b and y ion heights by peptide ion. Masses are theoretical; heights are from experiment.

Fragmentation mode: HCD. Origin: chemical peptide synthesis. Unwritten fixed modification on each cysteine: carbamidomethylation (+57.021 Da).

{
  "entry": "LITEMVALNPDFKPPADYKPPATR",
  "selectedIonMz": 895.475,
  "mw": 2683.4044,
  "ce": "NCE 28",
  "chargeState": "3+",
  "mz_values": [175.119, 227.175, 271.158, 276.167, 328.223, 416.737, 457.266, 541.309, 558.296, 588.306, 606.822, 670.870, 687.375, 744.404, 758.412, 801.917, 832.468, 850.444, 871.496, 907.465, 947.495, 964.007, 985.539, 999.526, 1018.532, 1049.060, 1114.580, 1115.584, 1179.102, 1212.637, 1229.625],
  "intensity_values": [5, 38, 4, 9, 12, 7, 23, 48, 5, 19, 65, 9, 19, 17, 24, 3, 19, 100, 10, 74, 5, 52, 7, 87, 4, 51, 24, 26, 18, 73, 46],
  "ann": ["y1", "b2", "y5++", "y2", "b3", "y7++", "b4", "y5", "y10++", "b5", "y11++", "y12++", "b6", "y13++", "b7", "y14++", "y7", "y15++", "b8", "y16++", "y8", "y17++", "b9", "y18++", "y9", "y19++", "y20++", "y10", "y21++", "y11", "y22++"]
}

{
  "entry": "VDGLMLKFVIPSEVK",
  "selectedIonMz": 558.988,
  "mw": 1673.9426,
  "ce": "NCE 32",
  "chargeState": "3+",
  "mz_values": [147.113, 215.103, 246.181, 272.124, 280.158, 375.224, 385.208, 452.752, 462.256, 516.249, 523.816, 558.828, 559.309, 580.358, 629.333, 645.878, 672.393, 702.420, 730.931, 757.428, 771.461, 788.444, 904.496, 918.529, 1003.565, 1046.625, 1116.649, 1159.708],
  "intensity_values": [8, 10, 10, 5, 13, 1, 5, 1, 5, 1, 4, 5, 100, 1, 3, 3, 15, 1, 16, 4, 8, 23, 16, 17, 15, 8, 1, 4],
  "ann": ["y1", "b2", "y2", "b3", "y5++", "y3", "b4", "b8++", "y4", "b5", "y9++", "b10++", "y5", "y10++", "b6", "y11++", "y6", "y12++", "y13++", "b7", "y7", "y14++", "b8", "y8", "b9", "y9", "b10", "y10"]
}

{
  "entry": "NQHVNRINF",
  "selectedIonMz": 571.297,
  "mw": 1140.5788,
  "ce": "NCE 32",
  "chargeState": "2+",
  "mz_values": [166.086, 243.109, 280.129, 375.194, 380.168, 431.736, 450.246, 479.236, 488.757, 549.314, 663.357, 762.426, 899.485],
  "intensity_values": [26, 19, 7, 14, 28, 8, 68, 7, 22, 7, 69, 93, 100],
  "ann": ["y1", "b2", "y2", "b6++", "b3", "b7++", "y7++", "b4", "b8++", "y4", "y5", "y6", "y7"]
}